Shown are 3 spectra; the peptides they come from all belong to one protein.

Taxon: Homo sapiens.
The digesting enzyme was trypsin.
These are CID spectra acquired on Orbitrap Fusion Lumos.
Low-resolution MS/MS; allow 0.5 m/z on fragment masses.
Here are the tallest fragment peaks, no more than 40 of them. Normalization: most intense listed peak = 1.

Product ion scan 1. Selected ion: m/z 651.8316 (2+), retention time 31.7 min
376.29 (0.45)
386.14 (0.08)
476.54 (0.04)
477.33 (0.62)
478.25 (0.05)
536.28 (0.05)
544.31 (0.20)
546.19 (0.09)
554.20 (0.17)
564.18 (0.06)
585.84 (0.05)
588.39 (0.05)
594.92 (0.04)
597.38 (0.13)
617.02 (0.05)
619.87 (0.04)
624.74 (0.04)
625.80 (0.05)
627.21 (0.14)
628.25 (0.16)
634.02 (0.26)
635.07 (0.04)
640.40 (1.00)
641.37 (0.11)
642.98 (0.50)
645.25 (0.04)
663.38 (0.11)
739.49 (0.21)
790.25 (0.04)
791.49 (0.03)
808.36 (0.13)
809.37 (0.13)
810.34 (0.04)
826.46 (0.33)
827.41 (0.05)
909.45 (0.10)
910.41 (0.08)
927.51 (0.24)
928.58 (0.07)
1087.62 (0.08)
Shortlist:
1) NTC(cam)TSVYTK(tmt), 99%
Interpreted peaks:
- y1 or b3, 376.29
- y2, 477.33
- y2 iso1, 478.25
- a5, 536.28
- y7^2+, 544.31
- b5-H2O, 546.19
- b5, 564.18
- y8^2+, 594.92
- y3, 640.40
- y3 iso1, 641.37
- precursor-H2O^2+, 642.98
- b6-H2O, 645.25
- b6, 663.38
- y4, 739.49
- b7-H2O, 808.36
- b7-NH3, 809.37
- b7-NH3 iso1, 810.34
- y5, 826.46
- y5 iso1, 827.41
- b8-H2O, 909.45
- y6 or b8, 927.51
- y7, 1087.62

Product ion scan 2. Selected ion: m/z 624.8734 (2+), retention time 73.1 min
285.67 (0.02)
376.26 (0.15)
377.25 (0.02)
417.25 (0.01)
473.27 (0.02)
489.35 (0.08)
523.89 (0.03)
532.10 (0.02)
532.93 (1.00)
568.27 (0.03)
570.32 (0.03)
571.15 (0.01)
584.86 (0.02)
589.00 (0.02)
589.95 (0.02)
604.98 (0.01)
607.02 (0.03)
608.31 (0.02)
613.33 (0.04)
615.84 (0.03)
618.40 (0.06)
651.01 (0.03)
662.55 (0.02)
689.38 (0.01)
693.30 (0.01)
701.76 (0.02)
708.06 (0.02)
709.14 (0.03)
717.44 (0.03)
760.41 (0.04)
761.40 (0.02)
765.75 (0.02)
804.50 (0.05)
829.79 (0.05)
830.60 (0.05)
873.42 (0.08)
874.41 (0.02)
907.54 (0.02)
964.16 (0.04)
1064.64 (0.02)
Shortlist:
1) IAPYSVEIK(tmt), 99%
Interpreted peaks:
- y1, 376.26
- y1 iso1, 377.25
- y2, 489.35
- y7-H2O^2+, 523.89
- y7^2+, 532.93
- y8^2+, 568.27
- b6-H2O, 613.33
- precursor-H2O^2+, 615.84
- y3, 618.40
- y4, 717.44
- b7, 760.41
- b7 iso1, 761.40
- y5, 804.50
- b8, 873.42
- b8 iso1, 874.41
- y7, 1064.64

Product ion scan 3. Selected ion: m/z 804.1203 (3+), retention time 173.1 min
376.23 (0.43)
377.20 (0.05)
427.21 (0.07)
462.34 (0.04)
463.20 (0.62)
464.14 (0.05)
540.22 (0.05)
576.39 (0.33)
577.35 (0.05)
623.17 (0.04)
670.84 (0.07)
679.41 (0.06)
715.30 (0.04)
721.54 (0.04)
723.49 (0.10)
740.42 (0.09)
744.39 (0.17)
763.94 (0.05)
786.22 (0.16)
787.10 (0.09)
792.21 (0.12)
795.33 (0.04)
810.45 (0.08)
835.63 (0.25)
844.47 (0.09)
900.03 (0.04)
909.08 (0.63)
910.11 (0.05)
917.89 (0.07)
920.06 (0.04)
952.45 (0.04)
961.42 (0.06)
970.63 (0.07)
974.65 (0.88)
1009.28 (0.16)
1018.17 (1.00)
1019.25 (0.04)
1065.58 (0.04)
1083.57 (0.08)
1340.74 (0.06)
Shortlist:
1) LQSVQALTEIQEFISFISK(tmt), 99%
Interpreted peaks:
- y1, 376.23
- y1 iso1, 377.20
- y6^2+, 462.34
- y2, 463.20
- y2 iso1, 464.14
- y3, 576.39
- y3 iso1, 577.35
- b12^2+, 670.84
- y4, 723.49
- b7, 740.42
- b13^2+, 744.39
- b14-H2O^2+, 792.21
- y5, 810.45
- b15-H2O^2+, 835.63
- b15^2+, 844.47
- b16-H2O^2+, 909.08
- b16^2+, 917.89
- b9-H2O, 952.45
- b9, 970.63
- b17^2+, 974.65
- b18-H2O^2+, 1009.28
- b18^2+, 1018.17
- b10-H2O, 1065.58
- b10, 1083.57
- b12, 1340.74

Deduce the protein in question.
DNA-dependent protein kinase catalytic subunit (PRKDC, P78527).